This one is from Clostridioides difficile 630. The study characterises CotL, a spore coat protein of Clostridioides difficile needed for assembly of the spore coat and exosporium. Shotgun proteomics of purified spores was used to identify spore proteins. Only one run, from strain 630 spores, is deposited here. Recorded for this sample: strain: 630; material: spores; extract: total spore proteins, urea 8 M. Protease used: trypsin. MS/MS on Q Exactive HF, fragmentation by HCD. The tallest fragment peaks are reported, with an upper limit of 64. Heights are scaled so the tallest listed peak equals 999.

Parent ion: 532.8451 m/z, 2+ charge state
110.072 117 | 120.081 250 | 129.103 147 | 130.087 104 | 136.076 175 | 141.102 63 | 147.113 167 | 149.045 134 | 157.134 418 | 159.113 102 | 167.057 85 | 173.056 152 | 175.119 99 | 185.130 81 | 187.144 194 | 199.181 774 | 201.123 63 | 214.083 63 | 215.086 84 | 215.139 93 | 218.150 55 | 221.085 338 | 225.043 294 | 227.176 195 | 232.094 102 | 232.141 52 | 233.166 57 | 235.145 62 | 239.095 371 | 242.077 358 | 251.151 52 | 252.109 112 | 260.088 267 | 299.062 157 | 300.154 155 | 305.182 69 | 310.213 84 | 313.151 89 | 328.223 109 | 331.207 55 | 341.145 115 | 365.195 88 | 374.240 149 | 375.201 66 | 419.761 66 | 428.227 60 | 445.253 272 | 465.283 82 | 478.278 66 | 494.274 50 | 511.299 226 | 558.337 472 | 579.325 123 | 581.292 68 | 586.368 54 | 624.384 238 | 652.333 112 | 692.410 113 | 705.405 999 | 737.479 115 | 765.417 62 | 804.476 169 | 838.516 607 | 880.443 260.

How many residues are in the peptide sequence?
Its length is 9 residues.

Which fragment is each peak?
147.113 is y1 +K, 374.240 is y3 +NL, 511.299 is y4 +H, 624.384 is y5 +L, 838.516 is y7 +TL, 419.761 is y7^2, 227.176 is b2 +LI, 328.223 is b3 +T, 129.103 is y1-18, 130.087 is y1-17, 494.274 is y4-17, 310.213 is b3-18, 199.181 is a2, 365.195 is internal LHN, 465.283 is internal TLLH, 478.278 is internal LLHN, 110.072 is imm H

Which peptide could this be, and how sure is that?
LITLLHNLK [0.99]